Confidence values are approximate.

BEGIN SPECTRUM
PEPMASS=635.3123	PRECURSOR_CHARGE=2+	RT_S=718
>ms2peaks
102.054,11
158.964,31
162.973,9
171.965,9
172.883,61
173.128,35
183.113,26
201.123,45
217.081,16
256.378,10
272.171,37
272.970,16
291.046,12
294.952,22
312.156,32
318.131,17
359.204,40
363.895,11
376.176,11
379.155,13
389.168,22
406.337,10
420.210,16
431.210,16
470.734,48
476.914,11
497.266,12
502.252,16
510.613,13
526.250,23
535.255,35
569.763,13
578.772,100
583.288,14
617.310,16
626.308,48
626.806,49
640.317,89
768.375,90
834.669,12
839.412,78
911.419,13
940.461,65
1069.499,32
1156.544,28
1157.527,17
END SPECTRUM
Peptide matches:
1. ISETAQGSHSPR: 0.99
Calculated monoisotopic mass: 1268.6109 Da; Error: -0.7 ppm; Intensity explained: 78%; Bonds covered: 8 of 11; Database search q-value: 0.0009; Neutral mass: 1268.610 Da
Identified fragments: 102.054 is immonium E, 173.128 is a2, 183.113 is b2-H2O, 201.123 is b2, 217.081 is internal SE, 272.171 is y2, 312.156 is b3-H2O, 318.131 is internal SET, 359.204 is y3, 376.176 is y7-NH3^2, 389.168 is internal SETA, 420.210 is y8^2, 431.210 is b4, 470.734 is y9^2, 502.252 is b5, 526.250 is y10-H2O^2, 535.255 is y10^2, 569.763 is y11-H2O^2, 578.772 is y11^2, 626.308 is parent-H2O^2, 626.806 is parent-NH3^2, 640.317 is y6, 768.375 is y7, 839.412 is y8, 911.419 is b9, 940.461 is y9, 1069.499 is y10, 1156.544 is y11

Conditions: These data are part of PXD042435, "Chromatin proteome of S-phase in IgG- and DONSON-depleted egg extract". Sample: Xenopus laevis. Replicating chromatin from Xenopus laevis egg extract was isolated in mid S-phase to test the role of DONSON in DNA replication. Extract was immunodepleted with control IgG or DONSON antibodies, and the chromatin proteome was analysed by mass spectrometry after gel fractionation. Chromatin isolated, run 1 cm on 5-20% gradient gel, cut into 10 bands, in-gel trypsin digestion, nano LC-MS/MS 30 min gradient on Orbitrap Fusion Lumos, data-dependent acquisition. Sample details: material: egg extract replicating chromatin; fraction: band 06. Proteolysis: trypsin. Acquired on Orbitrap Fusion Lumos.